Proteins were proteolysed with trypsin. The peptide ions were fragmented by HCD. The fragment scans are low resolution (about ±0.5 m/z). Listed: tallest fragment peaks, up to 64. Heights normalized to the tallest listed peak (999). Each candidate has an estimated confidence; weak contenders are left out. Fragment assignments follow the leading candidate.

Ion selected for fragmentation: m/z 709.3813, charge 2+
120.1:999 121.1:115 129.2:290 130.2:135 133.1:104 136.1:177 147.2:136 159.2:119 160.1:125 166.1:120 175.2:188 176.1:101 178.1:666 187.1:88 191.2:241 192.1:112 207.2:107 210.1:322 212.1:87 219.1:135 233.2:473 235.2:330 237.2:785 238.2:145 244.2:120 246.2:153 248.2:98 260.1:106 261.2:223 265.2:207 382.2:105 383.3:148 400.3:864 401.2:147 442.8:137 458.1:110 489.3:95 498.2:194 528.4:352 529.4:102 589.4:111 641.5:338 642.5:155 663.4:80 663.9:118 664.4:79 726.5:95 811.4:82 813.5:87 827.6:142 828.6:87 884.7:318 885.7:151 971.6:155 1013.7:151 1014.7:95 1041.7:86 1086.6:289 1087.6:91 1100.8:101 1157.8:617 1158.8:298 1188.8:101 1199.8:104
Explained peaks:
  175.2 y1 +R
  246.2 y2 +A
  400.3 y4 +PG
  528.4 y5 +K
  641.5 y6 +L
  827.6 y7 +W
  884.7 y8 +G
  442.8 y8^2
  1013.7 y9 +E
  1100.8 y10 +S
  1157.8 y11 +G
  261.2 b2 +FL
  383.3 y4-NH3
  233.2 a2
  159.2 imm. W
  401.2 y4 isotope
  529.4 y5 isotope
  642.5 y6 isotope
  828.6 y7 isotope
  885.7 y8 isotope
  1014.7 y9 isotope
  1158.8 y11 isotope
Candidate sequences:
#1 FLGSEGWLKPGAR (high)
Formula: C66H100N18O17
Theoretical neutral mass: 1416.7514 Da
Mass error: -2.4 ppm
Bonds covered: 10 of 12
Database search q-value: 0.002
Cleavage: one end was not made by the enzyme
Stretches of unproven order: F1-L2, P10-G11